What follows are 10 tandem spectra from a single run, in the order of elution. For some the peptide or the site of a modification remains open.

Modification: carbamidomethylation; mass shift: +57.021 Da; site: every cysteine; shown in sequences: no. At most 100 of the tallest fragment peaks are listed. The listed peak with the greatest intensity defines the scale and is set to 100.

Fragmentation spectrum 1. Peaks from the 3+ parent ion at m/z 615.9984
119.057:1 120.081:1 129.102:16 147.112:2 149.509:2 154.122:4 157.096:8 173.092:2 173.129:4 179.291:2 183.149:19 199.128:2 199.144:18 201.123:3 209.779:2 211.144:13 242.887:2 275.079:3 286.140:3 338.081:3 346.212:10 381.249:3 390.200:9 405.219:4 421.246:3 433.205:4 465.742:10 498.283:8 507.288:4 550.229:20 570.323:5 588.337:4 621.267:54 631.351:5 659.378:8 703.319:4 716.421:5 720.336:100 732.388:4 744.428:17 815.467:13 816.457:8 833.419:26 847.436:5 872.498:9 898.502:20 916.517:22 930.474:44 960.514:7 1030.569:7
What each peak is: 720.336 [y6], 621.267 [y5], 930.474 [y8], 833.419 [y7], 916.517 [b8], 898.502 [b8-H2O], 550.229 [y4], 183.149 [PI-CO internal], 744.428 [b6], 129.102 [a2], 815.467 [b7], 211.144 [PI internal], 346.212 [FK(+70.04) internal], 465.742 [y8^2], 390.200 [y3], 498.283 [b9-H2O^2], 157.096 [b2], 631.351 [b5], 433.205 [b4], 588.337 [EFK(+70.04)I internal], 507.288 [b9^2], 703.319 [y6-NH3], 286.140 [b3], 381.249 [PIVA internal], 275.079 [CN internal], 147.112 [y1], 173.092 [AT internal], 120.081 [immonium F]
Plausible peptides:
#1 GVEFK(+70.04)IATPIVACNEK: high, 90%
Calculated mass: 1844.9706 Da; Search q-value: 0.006; Taxon: Staphylococcus aureus

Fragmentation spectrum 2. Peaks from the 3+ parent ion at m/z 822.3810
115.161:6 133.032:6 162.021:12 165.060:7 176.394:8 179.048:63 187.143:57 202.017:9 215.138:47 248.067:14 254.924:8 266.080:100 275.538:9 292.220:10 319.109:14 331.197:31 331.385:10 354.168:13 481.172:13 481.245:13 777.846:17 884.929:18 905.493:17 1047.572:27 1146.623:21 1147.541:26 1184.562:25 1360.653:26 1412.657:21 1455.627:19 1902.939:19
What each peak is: 266.080 [y2], 179.048 [y1], 187.143 [a2], 215.138 [b2], 1184.562 [b10], 1412.657 [b12], 319.109 [y3-H2O], 248.067 [y2-H2O], 481.172 [y5]
Plausible peptides:
#1 TIVFNTNHQELDGSETVVSGASC: high, 90%
Calculated mass: 2464.1176 Da; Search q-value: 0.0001; Termini: one end was not made by the enzyme

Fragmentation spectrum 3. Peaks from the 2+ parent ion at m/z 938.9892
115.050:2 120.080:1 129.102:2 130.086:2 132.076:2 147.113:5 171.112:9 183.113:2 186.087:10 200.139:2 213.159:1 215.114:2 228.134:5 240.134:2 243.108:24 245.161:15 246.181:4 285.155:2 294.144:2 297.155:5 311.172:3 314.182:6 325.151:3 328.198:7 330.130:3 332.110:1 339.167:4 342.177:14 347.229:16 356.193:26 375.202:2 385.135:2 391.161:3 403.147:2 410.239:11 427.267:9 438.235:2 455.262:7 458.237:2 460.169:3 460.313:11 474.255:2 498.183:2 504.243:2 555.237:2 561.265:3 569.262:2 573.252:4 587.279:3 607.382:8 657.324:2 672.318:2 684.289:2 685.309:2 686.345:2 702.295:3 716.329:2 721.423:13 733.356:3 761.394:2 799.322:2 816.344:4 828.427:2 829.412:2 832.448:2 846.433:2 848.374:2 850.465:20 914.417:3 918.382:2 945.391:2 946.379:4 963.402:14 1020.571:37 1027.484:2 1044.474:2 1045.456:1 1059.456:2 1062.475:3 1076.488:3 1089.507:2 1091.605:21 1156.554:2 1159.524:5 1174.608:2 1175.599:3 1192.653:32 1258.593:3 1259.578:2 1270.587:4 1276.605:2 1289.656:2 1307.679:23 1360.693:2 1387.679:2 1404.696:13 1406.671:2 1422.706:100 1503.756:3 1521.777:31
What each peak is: 1422.706 [y13], 1020.571 [y9], 1192.653 [y11], 1521.777 [y14], 356.193 [b4], 243.108 [GGQ internal], 1307.679 [y12], 1091.605 [y10], 850.465 [y7], 347.229 [y3], 342.177 [GGQV internal], 721.423 [y6], 1404.696 [y13-H2O], 460.313 [y4], 186.087 [GQ internal], 171.112 [b2], 427.267 [a5], 607.382 [y5], 328.198 [a4], 455.262 [b5], 147.113 [y1], 228.134 [b3], 246.181 [y2], 1270.587 [b13], 339.167 [b4-NH3], 914.417 [b10], 330.130 [VN(+0.98)D internal], 1503.756 [y14-H2O], 391.161 [ENF internal], 761.394 [y14^2], 200.139 [a3], 1289.656 [y12-H2O], 438.235 [b5-NH3], 685.309 [b7], 504.243 [IENF internal], 130.086 [y1-NH3], 832.448 [y7-H2O], 657.324 [a7], 403.147 [N(+0.98)DTA internal], 375.202 [NFI internal], 129.102 [y1-H2O], 285.155 [GQV internal], 115.050 [GG internal], 1156.554 [b12], 332.110 [N(+0.98)DT internal], 120.080 [immonium F]
Plausible peptides:
#1 IGGQVN(+0.98)DTAGIENFITVK: very high, 99%
Calculated mass: 1875.9578 Da; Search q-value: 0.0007; Taxon: Staphylococcus aureus

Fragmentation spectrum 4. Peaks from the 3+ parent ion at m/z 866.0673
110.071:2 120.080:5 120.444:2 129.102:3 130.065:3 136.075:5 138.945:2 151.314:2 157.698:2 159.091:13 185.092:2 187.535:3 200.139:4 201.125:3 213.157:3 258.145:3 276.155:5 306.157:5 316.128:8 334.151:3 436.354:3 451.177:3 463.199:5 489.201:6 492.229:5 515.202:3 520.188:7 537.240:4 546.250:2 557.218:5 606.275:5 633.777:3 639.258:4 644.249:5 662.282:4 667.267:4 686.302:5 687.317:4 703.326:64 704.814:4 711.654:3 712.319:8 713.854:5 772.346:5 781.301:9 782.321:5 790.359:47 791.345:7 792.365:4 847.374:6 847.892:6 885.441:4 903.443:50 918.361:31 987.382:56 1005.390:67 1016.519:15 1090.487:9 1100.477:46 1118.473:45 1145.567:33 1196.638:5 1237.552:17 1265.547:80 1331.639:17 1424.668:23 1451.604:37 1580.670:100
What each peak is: 1580.670 [b14], 1265.547 [b12], 1005.390 [b10], 703.326 [y6], 987.382 [b10-H2O], 903.443 [y8], 790.359 [y7], 1100.477 [b11-H2O], 1118.473 [b11], 1451.604 [b13], 1145.567 [y10], 918.361 [b9], 1237.552 [a12], 1331.639 [y11], 1016.519 [y9], 159.091 [immonium W], 781.301 [b8], 316.128 [WE internal], 520.188 [b6], 847.374 [b15^2], 276.155 [y2], 120.080 [immonium F], 492.229 [y4], 686.302 [y6-NH3], 782.321 [b14-NH3^2], 772.346 [y7-H2O], 463.199 [FWE internal], 606.275 [y5], 557.218 [PNSEE internal], 885.441 [y8-H2O], 639.258 [a7], 667.267 [b7], 129.102 [y1-H2O], 258.145 [y2-H2O], 201.125 [SL internal], 451.177 [b9-NH3^2], 185.092 [SP internal], 110.071 [immonium H]
Plausible peptides:
#1 N(-17.03)NGGGHFNHSLFWEILSPNSEEK: very low, 30%
#2 NN(-17.03)GGGHFNHSLFWEILSPNSEEK: very low, 30%
#3 NNGGGHFN(-17.03)HSLFWEILSPNSEEK: very low, 5%
Same sequence; the site is what is uncertain.

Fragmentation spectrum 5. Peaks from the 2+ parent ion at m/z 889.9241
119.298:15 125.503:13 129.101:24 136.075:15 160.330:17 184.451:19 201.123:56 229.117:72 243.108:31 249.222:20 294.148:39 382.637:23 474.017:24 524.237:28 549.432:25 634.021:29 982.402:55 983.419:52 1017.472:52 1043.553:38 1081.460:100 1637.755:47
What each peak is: 1081.460 [y9], 229.117 [b2], 201.123 [a2], 982.402 [y8], 1017.472 [y9-CH4SO], 294.148 [y2], 524.237 [y4], 129.101 [y1-H2O]
Plausible peptides:
#1 DLIN(+0.98)QLVDEDVTEM(+15.99)K: moderate, 65%
#2 DLINQ(+0.98)LVDEDVTEM(+15.99)K: very low, 15%

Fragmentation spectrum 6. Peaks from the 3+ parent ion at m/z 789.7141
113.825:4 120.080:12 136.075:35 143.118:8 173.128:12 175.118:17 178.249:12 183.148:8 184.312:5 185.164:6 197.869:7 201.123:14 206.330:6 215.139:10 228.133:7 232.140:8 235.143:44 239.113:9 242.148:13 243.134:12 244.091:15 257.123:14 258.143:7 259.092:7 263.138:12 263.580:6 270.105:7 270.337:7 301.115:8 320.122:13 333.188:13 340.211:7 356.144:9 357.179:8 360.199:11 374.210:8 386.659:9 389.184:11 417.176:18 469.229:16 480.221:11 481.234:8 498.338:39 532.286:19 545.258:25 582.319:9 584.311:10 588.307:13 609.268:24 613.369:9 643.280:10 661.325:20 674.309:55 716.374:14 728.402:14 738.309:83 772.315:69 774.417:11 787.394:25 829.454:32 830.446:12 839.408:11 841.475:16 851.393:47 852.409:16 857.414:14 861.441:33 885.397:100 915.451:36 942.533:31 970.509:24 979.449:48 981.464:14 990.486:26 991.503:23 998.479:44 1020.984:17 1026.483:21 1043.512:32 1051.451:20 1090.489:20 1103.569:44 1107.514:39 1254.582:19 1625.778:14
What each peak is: 738.309 [y6], 674.309 [y6-CH4SO], 979.449 [y8], 851.393 [y7], 235.143 [a2], 1107.514 [y9], 915.451 [y8-CH4SO], 136.075 [immonium Y], 1043.512 [y9-CH4SO], 787.394 [y7-CH4SO], 545.258 [y9-H2O^2], 609.268 [y5], 1090.489 [y9-NH3], 417.176 [PN(+0.98)GF internal], 175.118 [y1], 469.229 [PEEL internal], 320.122 [N(+0.98)GF internal], 333.188 [y3], 263.138 [b2], 120.080 [immonium F], 480.221 [y4], 356.144 [PEE internal], 232.140 [y2], 270.105 [PN(+0.98)G internal]
Plausible peptides:
#1 VYPN(+0.98)GFPEELIQQIEEM(+15.99)TGR: moderate, 80%
#2 VYPNGFPEELIQQIEEM(+15.99)TGR at M+1: very low, 5%
The extra dalton could be deamidation or an isotope peak.
Taxon: Staphylococcus aureus

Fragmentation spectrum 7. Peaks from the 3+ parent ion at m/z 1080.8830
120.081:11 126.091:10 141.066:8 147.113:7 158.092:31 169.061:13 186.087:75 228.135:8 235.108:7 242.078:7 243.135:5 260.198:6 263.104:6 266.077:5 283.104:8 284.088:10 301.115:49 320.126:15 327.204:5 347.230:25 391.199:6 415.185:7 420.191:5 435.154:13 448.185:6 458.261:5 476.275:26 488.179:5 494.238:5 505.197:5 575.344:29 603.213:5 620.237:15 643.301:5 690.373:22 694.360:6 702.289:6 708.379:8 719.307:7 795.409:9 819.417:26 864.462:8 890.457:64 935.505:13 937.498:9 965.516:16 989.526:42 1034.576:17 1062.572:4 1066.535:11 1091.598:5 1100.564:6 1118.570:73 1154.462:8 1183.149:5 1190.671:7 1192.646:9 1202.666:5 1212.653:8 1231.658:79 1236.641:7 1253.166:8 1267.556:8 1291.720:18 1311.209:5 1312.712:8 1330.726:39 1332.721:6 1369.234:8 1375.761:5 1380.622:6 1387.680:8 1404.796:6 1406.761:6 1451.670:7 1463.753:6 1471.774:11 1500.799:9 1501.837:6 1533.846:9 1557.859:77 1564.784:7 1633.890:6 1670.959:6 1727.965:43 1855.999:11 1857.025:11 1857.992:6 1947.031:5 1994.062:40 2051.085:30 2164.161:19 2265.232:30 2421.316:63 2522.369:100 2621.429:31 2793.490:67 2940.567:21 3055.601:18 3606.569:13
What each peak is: 2522.369 [y24], 1231.658 [y11], 1557.859 [y14], 186.087 [b2], 1118.570 [y10], 2793.490 [y27], 890.457 [y8], 2421.316 [y23], 301.115 [b3], 1727.965 [y16], 989.526 [y9], 1994.062 [y18], 1330.726 [y12], 2621.429 [y25], 158.092 [a2], 2265.232 [y21], 2051.085 [y19], 575.344 [y5], 819.417 [y7], 476.275 [y4], 347.230 [y3], 690.373 [y6], 2940.567 [y28], 2164.161 [y20], 3055.601 [y29], 620.237 [b6], 320.126 [DFG internal], 169.061 [b2-NH3], 435.154 [DFGD internal], 1857.025 [y17], 120.081 [immonium F], 284.088 [b3-NH3], 126.091 [immonium K(ac)-NH3], 1500.799 [y13], 228.135 [GK(+42.01) internal], 1253.166 [y24-NH3^2], 1312.712 [y12-H2O], 283.104 [b3-H2O], 864.462 [y16^2], 235.108 [DF-CO internal], 415.185 [VAED internal], 147.113 [y1], 719.307 [b7], 448.185 [b4], 1100.564 [y10-H2O], 702.289 [b7-NH3], 260.198 [y2], 263.104 [DF internal], 1670.959 [y15], 327.204 [GK(+42.01)V internal], 420.191 [a4], 1311.209 [y25^2], 1202.666 [y23-NH3^2], 458.261 [y4-H2O], 243.135 [IE internal], 488.179 [b5-NH3], 603.213 [b6-NH3], 505.197 [b5]
Plausible peptides:
#1 NADFGDVTGVTLGHEGIGK(+42.01)VIEVAEDVESLK: high, 90%
Calculated mass: 3239.6198 Da; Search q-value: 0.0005; Taxon: Staphylococcus aureus

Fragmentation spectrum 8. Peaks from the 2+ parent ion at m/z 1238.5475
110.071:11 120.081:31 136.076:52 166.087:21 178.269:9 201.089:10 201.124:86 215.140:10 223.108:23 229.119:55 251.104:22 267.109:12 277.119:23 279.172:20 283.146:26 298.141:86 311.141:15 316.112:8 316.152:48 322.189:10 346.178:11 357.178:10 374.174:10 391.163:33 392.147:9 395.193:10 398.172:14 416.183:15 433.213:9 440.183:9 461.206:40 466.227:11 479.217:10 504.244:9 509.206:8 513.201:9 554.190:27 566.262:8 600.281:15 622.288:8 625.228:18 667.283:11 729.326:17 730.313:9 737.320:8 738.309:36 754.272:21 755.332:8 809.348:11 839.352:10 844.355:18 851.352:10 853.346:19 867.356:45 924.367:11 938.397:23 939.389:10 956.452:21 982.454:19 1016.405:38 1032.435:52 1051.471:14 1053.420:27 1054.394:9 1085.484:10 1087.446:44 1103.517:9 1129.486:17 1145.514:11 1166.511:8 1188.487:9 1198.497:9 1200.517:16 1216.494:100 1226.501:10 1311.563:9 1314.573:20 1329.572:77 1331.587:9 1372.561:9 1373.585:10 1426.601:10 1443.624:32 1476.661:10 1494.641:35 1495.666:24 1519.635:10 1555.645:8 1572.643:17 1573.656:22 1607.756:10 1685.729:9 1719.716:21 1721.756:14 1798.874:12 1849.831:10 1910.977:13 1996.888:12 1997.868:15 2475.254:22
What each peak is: 298.141 [b3-H2O], 201.124 [a2], 229.119 [b2], 1032.435 [y9], 136.076 [immonium Y], 316.152 [b3], 461.206 [b4-H2O], 1494.641 [y13], 391.163 [FEN internal], 120.081 [immonium F], 166.087 [y1], 1314.573 [b11-NH3], 279.172 [y2], 982.454 [b8], 1997.868 [b17], 1721.756 [y15], 398.172 [SYF internal], 110.071 [immonium H], 1145.514 [b9], 851.352 [b7-H2O], 357.178 [ENI internal], 322.189 [ALH internal], 1607.756 [y14], 1476.661 [y13-H2O], 479.217 [b4], 440.183 [YFE internal], 1331.587 [b11], 737.320 [b6-H2O], 755.332 [b6]
Plausible peptides:
#1 DISYFENIYDALHEDGDAELF: very high, 99%
Calculated mass: 2475.0754 Da; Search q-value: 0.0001; Termini: one end was not made by the enzyme

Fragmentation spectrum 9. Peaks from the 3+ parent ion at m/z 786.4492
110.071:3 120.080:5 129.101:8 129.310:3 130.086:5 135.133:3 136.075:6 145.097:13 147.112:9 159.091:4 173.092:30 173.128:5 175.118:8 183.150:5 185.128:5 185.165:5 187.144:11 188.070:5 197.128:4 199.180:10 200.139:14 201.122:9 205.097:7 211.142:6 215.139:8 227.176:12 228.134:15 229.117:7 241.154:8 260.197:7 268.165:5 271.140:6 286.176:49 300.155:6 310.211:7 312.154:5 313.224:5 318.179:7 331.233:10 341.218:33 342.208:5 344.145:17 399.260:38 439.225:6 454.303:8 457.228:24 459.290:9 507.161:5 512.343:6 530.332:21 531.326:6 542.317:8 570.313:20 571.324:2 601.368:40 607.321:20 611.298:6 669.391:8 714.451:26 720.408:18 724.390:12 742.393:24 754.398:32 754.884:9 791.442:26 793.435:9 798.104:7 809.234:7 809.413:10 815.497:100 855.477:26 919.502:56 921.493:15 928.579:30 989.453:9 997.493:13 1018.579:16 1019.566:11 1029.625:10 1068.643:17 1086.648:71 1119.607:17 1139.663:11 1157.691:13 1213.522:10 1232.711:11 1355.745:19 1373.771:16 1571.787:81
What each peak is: 919.502 [y8], 341.218 [b3], 791.442 [y7], 607.321 [y5], 720.408 [y6], 1119.607 [y10], 1018.579 [y9], 228.134 [b2], 200.139 [a2], 1232.711 [y11], 454.303 [b4], 175.118 [y1], 313.224 [a3]
Plausible peptides:
#1 NLLLIGDGSLQLTVQAISTMIR at M+1: very high, 99%
Calculated mass: 2355.3196 Da; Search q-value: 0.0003

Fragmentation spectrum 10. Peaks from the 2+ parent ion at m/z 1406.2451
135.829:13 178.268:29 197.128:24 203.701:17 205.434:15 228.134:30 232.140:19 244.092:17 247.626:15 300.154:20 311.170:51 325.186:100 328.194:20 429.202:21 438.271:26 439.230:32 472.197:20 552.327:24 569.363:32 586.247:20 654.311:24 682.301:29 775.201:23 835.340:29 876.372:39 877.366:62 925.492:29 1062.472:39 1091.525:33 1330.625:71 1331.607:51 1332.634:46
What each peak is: 569.363 [y5], 228.134 [b2], 682.301 [b6-NH3], 925.492 [b8], 586.247 [b5]
Plausible peptides:
#1 NLDNEILLADSGYGQGEILINPVQIL: low, 60%

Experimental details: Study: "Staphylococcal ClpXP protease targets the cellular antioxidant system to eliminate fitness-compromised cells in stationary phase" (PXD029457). Material from Staphylococcus aureus was analysed. The study asks how Staphylococcus aureus maintains population fitness in stationary phase after growth with excess glucose, proposing that acetate-induced protein damage triggers ClpXP-dependent cell death by degrading antioxidant capacity. Proteomes of a clpP mutant and wild type were compared in stationary phase, with three biological replicates per group. Protein cleavage by trypsin. Spectra were acquired on Orbitrap Fusion Lumos.